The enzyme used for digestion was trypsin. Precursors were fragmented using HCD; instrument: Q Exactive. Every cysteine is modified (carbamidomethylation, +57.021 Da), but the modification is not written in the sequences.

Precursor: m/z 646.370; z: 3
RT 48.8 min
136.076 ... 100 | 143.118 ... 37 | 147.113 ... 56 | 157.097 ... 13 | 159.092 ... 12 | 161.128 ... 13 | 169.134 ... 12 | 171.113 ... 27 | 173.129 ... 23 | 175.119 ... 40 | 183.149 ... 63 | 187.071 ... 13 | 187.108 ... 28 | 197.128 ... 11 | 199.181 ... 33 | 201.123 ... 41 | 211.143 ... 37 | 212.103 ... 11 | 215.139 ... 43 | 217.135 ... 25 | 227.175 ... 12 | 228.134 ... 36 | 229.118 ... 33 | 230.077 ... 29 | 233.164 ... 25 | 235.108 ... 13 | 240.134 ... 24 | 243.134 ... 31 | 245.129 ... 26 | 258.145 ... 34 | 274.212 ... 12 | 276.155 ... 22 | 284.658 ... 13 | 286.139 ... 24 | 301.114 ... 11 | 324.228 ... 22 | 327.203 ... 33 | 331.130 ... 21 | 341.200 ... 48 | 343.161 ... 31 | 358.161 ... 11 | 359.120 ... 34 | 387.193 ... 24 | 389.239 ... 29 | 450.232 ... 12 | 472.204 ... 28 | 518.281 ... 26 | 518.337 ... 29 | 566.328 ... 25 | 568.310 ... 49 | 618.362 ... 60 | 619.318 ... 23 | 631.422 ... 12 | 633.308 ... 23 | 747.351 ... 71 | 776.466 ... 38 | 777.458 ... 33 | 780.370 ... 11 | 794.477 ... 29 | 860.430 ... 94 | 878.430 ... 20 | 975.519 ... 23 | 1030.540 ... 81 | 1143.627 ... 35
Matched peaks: 147.113 y1, 276.155 y2, 389.239 y3, 518.281 y4, 633.308 y5, 747.351 y6, 860.430 y7, 1030.540 y9, 1143.627 y10, 341.200 b6²⁺, 794.477 b7, 258.145 y2-H2O, 240.134 b2-NH3, 566.328 b5-H2O, 776.466 b7-H2O, 324.228 int. LPI, 343.161 int. IND, 358.161 int. DEL, 359.120 int. NDE, 472.204 int. INDE
Putative IDs:
* QKDVLPILGIINDELEK (0.99)
PTMs: none
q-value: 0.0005
Neutral mass: 1936.088 Da